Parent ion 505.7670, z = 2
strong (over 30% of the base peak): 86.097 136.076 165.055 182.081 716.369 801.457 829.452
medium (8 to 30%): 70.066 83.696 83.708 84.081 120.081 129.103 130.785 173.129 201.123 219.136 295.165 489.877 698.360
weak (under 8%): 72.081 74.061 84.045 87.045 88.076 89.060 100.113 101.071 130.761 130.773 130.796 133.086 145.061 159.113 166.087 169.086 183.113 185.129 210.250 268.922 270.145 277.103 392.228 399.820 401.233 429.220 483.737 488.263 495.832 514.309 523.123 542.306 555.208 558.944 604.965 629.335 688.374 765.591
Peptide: GSQRISSIY, 0.99
Calculated monoisotopic mass: 1009.5193 Da; Precursor mass error: +0.2 ppm; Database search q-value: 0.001; Protein: Structural maintenance of chromosomes protein 1A (SMC1A, Q14683); Residues: 965-973; Neutral mass: 1009.519 Da
Assignments: 84.045 = imm. Q-17, 86.097 = imm. L/I, 101.071 = imm. Q, 136.076 = imm. Y, 145.061 = b2, 173.129 = internal IS-28, 182.081 = y1, 183.113 = internal IS-18, 201.123 = internal IS, 295.165 = y2, 429.220 = b4, 514.309 = a5, 542.306 = b5, 629.335 = b6, 688.374 = a7, 698.360 = b7-18, 716.369 = b7, 801.457 = a8, 829.452 = b8

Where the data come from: Sample: Homo sapiens. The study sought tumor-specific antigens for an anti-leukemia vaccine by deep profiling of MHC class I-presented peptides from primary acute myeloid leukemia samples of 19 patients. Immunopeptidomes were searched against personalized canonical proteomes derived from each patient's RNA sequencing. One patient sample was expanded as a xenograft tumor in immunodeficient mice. Sample details: material: leukemic blasts; clinical group: acute myeloid leukemia; extract: MHC class I peptides. No protease step here; the peptides were measured undigested. Instrument | Q Exactive HF.